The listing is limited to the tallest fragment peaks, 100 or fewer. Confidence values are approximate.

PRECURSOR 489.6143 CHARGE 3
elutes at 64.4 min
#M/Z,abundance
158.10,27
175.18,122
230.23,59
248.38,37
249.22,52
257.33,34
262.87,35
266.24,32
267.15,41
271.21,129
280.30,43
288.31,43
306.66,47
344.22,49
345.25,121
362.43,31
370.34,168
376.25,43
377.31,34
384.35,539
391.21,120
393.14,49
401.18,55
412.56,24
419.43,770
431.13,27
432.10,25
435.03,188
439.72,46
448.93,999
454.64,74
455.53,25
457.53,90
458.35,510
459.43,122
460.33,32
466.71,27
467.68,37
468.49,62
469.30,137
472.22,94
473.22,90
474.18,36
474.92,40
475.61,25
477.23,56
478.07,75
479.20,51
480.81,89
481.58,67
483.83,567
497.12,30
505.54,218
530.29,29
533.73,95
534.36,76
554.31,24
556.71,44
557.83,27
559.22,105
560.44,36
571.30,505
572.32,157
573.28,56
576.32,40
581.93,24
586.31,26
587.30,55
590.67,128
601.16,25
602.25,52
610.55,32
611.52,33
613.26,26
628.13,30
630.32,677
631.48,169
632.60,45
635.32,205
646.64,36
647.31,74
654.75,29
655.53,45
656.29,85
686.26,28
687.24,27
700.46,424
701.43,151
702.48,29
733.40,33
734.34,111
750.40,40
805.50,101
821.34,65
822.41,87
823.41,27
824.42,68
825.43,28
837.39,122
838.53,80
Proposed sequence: (tmt)-NNTAHELGLLR
Estimated probability: 0.99
Monoisotopic mass: 1465.8204 Da
Precursor mass error: +0.4 ppm
Backbone bonds with an ion: 9 of 10
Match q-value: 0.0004
Species: Paratrimastix pyriformis
Neutral mass: 1465.821 Da
Annotated peaks: 175.18 is y1, 288.31 is y2, 458.35 is y4, 571.30 is y5, 700.46 is y6, 837.39 is y7, 419.43 is y7²⁺, 344.22 is b1, 559.22 is b3, 630.32 is b4, 384.35 is b5²⁺, 448.93 is b6²⁺, 533.73 is b8²⁺, 590.67 is b9²⁺, 271.21 is y2-NH3, 505.54 is y9²⁺ or b7²⁺, 483.83 is prec-H2O³⁺, 459.43 is y4 M+1, 572.32 is y5 M+1, 631.48 is b4 M+1, 701.43 is y6 M+1, 838.53 is y7 M+1

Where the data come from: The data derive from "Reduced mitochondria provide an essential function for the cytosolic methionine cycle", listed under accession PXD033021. The sample was obtained from Paratrimastix pyriformis. Conditions of this sample: material: cells; tmt channels: differential centrifugation subcellular fractions (LOPIT). Digestion of the proteins employed trypsin. Instrument: Orbitrap Fusion, CID. Low-resolution MS/MS; allow 0.5 m/z on fragment masses.